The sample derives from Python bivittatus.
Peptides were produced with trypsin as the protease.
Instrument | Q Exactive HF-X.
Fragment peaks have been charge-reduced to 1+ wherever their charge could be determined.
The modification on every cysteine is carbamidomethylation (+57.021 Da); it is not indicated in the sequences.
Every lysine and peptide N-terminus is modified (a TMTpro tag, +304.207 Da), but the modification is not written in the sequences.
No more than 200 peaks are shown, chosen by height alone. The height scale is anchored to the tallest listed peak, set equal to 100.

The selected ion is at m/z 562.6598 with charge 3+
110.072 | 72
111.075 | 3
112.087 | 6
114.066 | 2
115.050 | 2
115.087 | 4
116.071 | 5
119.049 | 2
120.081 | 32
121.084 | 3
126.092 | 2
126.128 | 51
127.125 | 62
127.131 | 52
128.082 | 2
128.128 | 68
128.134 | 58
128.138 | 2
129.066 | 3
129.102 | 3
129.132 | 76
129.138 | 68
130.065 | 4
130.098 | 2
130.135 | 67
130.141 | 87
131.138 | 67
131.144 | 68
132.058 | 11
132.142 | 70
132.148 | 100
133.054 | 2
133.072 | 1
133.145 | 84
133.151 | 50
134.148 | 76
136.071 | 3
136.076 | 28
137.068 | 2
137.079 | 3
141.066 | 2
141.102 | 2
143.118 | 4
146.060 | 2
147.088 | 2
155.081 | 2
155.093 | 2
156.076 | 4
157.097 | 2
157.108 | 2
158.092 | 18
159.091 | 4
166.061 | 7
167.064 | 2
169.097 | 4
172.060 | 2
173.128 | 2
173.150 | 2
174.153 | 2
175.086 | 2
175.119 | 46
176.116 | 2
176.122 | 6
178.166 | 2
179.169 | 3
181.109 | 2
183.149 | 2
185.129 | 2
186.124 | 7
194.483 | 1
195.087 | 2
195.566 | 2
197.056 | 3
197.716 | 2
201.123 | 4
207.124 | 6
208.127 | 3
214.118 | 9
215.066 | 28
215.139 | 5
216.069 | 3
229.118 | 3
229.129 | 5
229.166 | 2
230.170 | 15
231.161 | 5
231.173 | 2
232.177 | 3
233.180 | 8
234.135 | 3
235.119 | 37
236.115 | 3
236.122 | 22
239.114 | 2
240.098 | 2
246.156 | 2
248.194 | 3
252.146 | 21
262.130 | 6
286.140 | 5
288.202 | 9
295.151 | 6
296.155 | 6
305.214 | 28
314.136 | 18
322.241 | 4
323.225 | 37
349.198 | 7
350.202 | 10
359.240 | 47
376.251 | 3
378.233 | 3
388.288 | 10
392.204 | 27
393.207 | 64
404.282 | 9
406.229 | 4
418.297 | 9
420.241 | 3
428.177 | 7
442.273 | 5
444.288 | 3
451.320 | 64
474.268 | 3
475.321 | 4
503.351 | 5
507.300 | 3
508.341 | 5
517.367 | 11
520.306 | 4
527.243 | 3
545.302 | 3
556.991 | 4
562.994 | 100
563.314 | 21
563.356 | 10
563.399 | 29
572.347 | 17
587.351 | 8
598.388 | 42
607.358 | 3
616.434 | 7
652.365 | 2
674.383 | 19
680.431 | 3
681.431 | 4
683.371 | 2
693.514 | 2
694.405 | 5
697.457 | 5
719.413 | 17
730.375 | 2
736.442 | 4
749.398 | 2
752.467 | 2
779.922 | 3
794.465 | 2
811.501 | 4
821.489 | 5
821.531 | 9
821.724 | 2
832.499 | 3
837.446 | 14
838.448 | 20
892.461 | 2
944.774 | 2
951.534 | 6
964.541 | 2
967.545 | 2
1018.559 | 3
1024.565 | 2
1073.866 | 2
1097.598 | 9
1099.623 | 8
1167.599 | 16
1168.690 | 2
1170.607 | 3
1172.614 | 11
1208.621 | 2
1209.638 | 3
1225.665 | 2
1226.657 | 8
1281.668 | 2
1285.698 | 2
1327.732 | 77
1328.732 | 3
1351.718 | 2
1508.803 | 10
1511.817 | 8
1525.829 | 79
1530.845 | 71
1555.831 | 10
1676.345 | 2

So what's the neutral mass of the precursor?
The expression (m/z − 1.00728) × 3 evaluates to 1684.958 Da.

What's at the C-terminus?
Arginine (R).

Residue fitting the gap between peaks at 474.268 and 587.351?
A residue mass of 113.084, that of leucine or isoleucine (L/I), matches the observed gap of 113.083.

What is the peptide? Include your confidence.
{"RQFIYSLDLAR": "99%"}

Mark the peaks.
[(112.09, "immonium R-NH3"), (120.08, "immonium F"), (121.08, "immonium F M+1"), (126.13, "tag reporter"), (127.13, "tag reporter"), (127.13, "tag reporter"), (128.13, "tag reporter"), (128.13, "tag reporter"), (128.14, "tag reporter"), (129.13, "tag reporter"), (129.14, "tag reporter"), (130.14, "tag reporter"), (130.14, "tag reporter"), (131.14, "tag reporter"), (131.14, "tag reporter"), (132.14, "tag reporter"), (132.15, "tag reporter"), (133.15, "tag reporter"), (133.15, "tag reporter"), (134.15, "tag reporter"), (136.08, "immonium Y"), (137.08, "immonium Y M+1"), (157.11, "y1-H2O"), (158.09, "y1-NH3"), (175.12, "y1"), (176.12, "y1 M+1"), (229.13, "y2-NH3"), (231.16, "b1²⁺"), (246.16, "y2"), (305.21, "intact tag"), (359.24, "y3"), (474.27, "y4"), (572.35, "b2-NH3"), (587.35, "y5"), (674.38, "y6"), (719.41, "b3-NH3"), (736.44, "b3"), (832.50, "b4-NH3"), (837.45, "y7"), (1097.60, "y9"), (1099.62, "b6"), (1208.62, "y10-NH3"), (1225.67, "y10"), (1327.73, "b8"), (1328.73, "b8 M+1")]

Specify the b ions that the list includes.
b1, b3, b6 and b8.

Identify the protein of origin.
GDP-L-fucose synthase (TSTA3, A0A9F2RDT7), residues 246 to 256.

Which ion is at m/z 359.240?
That's y3 at m/z 359.240, in other words the last 3 residues (LAR), charge 1+.

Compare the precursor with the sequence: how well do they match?
The m/z calculates to 562.6601, so the error is -0.6 ppm.